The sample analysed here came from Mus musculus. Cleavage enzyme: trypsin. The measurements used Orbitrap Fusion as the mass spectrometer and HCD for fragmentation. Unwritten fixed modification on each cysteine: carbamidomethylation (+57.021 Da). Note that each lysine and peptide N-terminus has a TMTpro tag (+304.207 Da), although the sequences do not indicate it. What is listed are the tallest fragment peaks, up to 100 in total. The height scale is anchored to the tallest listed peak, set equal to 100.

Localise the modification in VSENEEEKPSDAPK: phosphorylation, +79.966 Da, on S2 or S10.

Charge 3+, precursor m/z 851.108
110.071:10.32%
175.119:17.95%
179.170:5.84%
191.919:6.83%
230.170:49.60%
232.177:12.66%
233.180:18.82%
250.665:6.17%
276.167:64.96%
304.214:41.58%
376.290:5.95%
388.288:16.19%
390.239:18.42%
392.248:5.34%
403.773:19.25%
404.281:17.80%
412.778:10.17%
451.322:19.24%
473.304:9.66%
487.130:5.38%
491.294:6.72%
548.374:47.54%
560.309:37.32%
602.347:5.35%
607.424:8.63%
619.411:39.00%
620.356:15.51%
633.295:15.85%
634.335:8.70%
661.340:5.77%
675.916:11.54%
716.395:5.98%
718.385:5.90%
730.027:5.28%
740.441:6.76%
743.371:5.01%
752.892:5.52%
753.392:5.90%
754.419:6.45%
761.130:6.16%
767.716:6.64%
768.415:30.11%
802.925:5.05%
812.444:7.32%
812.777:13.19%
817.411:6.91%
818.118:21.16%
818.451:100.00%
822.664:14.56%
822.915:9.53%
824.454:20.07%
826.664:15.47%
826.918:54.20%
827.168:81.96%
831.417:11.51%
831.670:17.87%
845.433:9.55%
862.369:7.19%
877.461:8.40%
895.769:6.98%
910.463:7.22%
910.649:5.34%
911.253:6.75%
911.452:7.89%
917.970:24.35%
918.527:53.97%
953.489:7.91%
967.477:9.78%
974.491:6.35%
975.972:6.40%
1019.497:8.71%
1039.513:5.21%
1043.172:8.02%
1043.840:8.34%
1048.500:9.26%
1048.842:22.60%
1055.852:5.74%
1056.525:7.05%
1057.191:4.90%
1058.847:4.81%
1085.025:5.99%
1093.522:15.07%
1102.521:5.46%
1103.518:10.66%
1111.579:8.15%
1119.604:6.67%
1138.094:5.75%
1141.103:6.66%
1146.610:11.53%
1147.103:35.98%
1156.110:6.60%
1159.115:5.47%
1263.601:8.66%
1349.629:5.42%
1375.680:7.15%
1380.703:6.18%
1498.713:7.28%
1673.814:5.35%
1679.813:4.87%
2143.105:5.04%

Checked against y7^2+ at 675.916, b8^2+ at 817.411 and y6 at 918.527: S2 fits, no fit for S10. The site is S2: VS(ph)ENEEEKPSDAPK.

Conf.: 99%
Explained peaks: 376.29 a1, 404.28 b1, 451.32 y1, 473.30 b2-98, 548.37 y2, 602.35 b3-98, 619.41 y3, 675.92 y7^2+, 716.40 b4-98, 740.44 y8^2+, 768.42 b8-98^2+, 817.41 b8^2+, 818.45 prec-98^3+, 845.43 prec-17^3+, 917.97 b11-98^2+, 918.53 y6, 953.49 b12-98^2+, 974.49 b6-98, 1103.52 b7-98